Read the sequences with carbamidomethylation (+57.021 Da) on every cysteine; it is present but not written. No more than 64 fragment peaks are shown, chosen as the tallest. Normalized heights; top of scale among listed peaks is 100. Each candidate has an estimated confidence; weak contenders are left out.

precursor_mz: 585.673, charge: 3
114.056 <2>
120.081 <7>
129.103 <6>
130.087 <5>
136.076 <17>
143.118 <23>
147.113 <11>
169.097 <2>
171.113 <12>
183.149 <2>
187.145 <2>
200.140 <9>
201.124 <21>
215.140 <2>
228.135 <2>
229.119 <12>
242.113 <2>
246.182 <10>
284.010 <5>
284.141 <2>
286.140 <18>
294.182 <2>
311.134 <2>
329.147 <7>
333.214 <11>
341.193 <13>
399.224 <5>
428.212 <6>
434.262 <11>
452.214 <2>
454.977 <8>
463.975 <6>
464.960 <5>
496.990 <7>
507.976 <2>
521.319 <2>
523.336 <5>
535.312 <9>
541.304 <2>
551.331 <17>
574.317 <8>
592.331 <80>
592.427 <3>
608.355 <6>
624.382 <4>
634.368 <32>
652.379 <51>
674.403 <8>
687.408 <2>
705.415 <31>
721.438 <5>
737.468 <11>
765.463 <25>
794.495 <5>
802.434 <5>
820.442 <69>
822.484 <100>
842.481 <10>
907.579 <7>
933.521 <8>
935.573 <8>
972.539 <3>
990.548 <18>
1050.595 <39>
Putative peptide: [+42.0106]-AARPITLGIDLGTTSVK - confident
Elemental formula: C77H135N21O25; Explained intensity: 84%; Backbone bonds with an ion: 14 of 16; Source protein: Sedoheptulokinase (SHPK, Q9UHJ6); Protein positions: 2-18; Order taken from the database: A2-R3, P4-I5
Fragment matches: 822.484 [b8], 592.331 [y6], 820.442 [y8], 652.379 [b6], 1050.595 [b10], 634.368 [b6-H2O], 705.415 [y7], 765.463 [b7], 143.118 [internal LG-CO], 201.124 [internal ID-CO], 990.548 [y10], 286.140 [internal GID], 551.331 [b5], 341.193 [b3], 229.119 [internal ID], 171.113 [internal LG], 737.468 [a7], 434.262 [y4], 147.113 [y1], 333.214 [y3], 246.182 [y2], 535.312 [y5], 574.317 [y6-H2O], 935.573 [b9], 933.521 [y9], 907.579 [a9], 129.103 [y1-H2O], 802.434 [y8-H2O], 130.087 [y1-NH3], 399.224 [internal LGID], 523.336 [a5], 794.495 [a8], 624.382 [a6], 972.539 [y10-H2O], 187.145 [internal IT-CO], 215.140 [internal IT], 114.056 [b1], 687.408 [y7-H2O]

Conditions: Organism: Homo sapiens. Peptides were generated by digestion with trypsin. These are HCD spectra.